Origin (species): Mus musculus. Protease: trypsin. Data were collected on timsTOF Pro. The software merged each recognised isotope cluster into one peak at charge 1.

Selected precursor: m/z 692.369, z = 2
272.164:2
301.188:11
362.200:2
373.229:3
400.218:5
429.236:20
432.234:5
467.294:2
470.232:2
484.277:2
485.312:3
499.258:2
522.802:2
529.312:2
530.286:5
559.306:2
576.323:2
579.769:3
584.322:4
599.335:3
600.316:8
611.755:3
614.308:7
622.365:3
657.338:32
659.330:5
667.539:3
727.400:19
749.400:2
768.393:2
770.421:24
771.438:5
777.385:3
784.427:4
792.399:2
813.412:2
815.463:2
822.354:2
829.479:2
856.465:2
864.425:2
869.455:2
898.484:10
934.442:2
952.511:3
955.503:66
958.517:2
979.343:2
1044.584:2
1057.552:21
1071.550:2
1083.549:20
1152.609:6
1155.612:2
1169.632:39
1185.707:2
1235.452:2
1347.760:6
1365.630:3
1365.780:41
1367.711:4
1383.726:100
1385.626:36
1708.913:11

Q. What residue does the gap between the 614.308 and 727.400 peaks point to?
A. Difference 113.092, in line with leucine or isoleucine (L/I) (residue mass 113.084).

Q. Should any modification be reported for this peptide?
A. Yes, list hydroxyisobutyrylation on K3.

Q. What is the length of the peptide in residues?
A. The peptide is 13 residues long.

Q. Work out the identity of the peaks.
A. y3 = 301.19; y4 = 432.23; y6 = 600.32; y7 = 657.34; y8 = 770.42; y9 = 898.48; y10 = 955.50; y11 = 1169.63; b3 = 429.24; b5 = 614.31; b6 = 727.40; b7 = 784.43; b9 = 952.51; b10 = 1083.55; y11-NH3 = 1152.61; precursor = 1383.73; internal K(hib)GQ = 400.22

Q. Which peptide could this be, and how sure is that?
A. DVK(hib)GQIGAPMPGK - very likely